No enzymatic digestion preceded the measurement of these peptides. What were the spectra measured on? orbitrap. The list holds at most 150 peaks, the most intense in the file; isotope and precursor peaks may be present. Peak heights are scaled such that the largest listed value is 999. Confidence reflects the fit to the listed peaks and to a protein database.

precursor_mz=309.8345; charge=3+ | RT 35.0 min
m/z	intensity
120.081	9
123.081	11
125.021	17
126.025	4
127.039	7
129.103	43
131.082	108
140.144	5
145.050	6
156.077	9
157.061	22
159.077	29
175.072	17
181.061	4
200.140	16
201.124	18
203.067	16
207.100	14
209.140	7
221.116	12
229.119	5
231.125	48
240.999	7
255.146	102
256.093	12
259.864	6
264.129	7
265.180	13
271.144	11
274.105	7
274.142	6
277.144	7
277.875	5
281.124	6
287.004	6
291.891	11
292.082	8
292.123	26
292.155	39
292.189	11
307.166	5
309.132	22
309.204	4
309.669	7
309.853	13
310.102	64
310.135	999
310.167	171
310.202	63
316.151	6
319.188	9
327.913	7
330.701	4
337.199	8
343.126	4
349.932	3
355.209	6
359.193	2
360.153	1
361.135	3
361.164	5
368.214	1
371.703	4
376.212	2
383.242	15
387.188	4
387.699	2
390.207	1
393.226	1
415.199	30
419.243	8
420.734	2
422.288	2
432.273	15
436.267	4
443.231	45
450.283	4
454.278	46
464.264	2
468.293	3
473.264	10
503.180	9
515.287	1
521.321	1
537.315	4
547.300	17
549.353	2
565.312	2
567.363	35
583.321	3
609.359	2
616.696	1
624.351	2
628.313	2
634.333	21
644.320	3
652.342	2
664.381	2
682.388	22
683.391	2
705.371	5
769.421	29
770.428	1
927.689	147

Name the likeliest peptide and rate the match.
SASDIAKHV - 99%

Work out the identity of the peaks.
255.146 [y2] | 383.242 [y3] | 454.278 [y4] | 567.363 [y5] | 682.388 [y6] | 769.421 [y7] | 420.734 [y8 2+] | 159.077 [b2] | 361.135 [b4] | 436.267 [y4-H2O] | 664.381 [y6-H2O] | 376.212 [y7-H2O 2+] | 343.126 [b4-H2O] | 131.082 [a2] | 256.093 [internal-ASD-H2O] | 274.105 [internal-ASD] | 316.151 [internal-SDI] | 337.199 [internal-AKH] | 387.188 [internal-ASDI] | 450.283 [internal-IAKH] | 683.391 [y6 13C] | 770.428 [y7 13C]

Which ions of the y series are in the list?
y2, y3, y4, y5, y6, y7 and y8.

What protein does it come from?
Ubiquitin-like protein 3 (UBL3, O95164), residues 31 to 39.